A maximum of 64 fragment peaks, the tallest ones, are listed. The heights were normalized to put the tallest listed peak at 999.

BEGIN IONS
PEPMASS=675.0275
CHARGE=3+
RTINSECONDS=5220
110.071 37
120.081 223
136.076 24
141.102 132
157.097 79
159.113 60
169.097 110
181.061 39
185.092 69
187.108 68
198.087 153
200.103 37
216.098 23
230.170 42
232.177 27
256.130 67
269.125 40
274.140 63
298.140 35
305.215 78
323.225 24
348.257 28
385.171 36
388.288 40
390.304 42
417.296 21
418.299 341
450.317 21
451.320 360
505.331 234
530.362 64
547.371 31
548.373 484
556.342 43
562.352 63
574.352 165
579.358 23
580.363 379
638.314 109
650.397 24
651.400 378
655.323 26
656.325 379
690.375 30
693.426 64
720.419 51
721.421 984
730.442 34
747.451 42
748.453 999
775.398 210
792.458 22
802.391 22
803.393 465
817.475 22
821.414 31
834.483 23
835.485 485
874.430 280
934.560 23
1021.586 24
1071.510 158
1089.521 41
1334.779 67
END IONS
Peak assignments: 451.320 -> y1 +K[TMTpro] | 580.363 -> y2 +E | 651.400 -> y3 +A | 748.453 -> y4 +P | 835.485 -> y5 +S | 934.560 -> y6 +V | 1021.586 -> y7 +S | 418.299 -> b1 +[TMTpro]-L | 505.331 -> b2 +S | 656.325 -> b3 +C[Trioxidation] | 803.393 -> b4 +F | 874.430 -> b5 +A | 1089.521 -> b7 +QS | 562.352 -> y2-18 | 730.442 -> y4-18 | 817.475 -> y5-18 | 638.314 -> b3-18 | 1071.510 -> b7-18 | 390.304 -> a1 | 775.398 -> a4 | 141.102 -> internal PA-28 | 157.097 -> internal SP-28 | 159.113 -> internal SV-28 | 169.097 -> internal PA | 185.092 -> internal SP | 187.108 -> internal SV | 198.087 -> internal QS-18 | 200.103 -> internal AQ | 216.098 -> internal QS | 256.130 -> internal SPA | 274.140 -> internal SVS | 298.140 -> internal PAE | 385.171 -> internal SPAE | 120.081 -> Imm-F | 305.215 -> whole tag
Best hit: [TMTpro]-LSC[Trioxidation]FAQSVSPAEK[TMTpro], 0.90
Modified residues: a TMTpro tag on the N-terminus, trioxidation on C3 and a TMTpro tag on K13; Elemental formula: C75[13C]14H145N17[15N]4O29S; Precursor error: +0.9 ppm; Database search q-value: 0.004; Organism: Rattus norvegicus; Measured neutral mass: 2022.061 Da

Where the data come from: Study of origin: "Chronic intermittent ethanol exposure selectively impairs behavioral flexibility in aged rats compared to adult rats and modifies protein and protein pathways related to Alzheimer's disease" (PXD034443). Taxon: Rattus norvegicus. Sample details: material: hippocampus; time: aged (70 weeks old at start); tmt mix: ethanol gavage and water gavage rats; fraction: 6. Proteins were subjected to digestion with trypsin. The instrument in this experiment was Q Exactive HF.